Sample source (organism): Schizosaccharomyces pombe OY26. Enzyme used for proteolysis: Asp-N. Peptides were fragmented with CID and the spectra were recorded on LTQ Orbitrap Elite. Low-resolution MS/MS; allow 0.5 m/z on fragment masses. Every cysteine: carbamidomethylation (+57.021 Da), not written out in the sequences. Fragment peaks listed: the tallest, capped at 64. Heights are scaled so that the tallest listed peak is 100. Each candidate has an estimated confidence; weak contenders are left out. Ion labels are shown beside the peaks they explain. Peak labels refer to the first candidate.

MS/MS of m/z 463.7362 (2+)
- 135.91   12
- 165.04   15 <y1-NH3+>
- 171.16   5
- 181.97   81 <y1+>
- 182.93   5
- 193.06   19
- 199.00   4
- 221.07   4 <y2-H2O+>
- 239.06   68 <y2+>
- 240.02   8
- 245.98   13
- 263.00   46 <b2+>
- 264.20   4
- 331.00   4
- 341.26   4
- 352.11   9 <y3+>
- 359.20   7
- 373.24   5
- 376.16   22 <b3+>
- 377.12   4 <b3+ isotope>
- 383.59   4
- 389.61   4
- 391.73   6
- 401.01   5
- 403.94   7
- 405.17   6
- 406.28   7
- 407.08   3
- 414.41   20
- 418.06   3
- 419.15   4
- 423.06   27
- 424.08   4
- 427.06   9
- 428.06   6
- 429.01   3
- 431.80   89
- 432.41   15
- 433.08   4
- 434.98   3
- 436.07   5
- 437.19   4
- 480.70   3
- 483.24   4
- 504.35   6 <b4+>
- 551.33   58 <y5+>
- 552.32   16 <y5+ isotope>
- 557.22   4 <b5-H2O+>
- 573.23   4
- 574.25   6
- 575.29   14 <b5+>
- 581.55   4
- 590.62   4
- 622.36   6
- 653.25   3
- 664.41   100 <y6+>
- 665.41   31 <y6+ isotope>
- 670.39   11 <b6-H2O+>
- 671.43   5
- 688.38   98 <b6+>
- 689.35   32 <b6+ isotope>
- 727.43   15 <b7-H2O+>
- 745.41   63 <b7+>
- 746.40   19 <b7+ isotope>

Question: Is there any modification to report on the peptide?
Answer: Yes, it carries oxidation on M2.

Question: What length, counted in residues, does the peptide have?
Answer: 8 amino acid residues.

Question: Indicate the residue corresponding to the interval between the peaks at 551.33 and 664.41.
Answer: For a gap of 113.08, the match is leucine or isoleucine (L/I), with residue mass 113.08.

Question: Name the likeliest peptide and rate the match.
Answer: DM[Oxidation]LKALGY - very high

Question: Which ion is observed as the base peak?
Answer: The annotation at m/z 664.41 is y6+, which stands for the last 6 residues (LKALGY), charge 1+.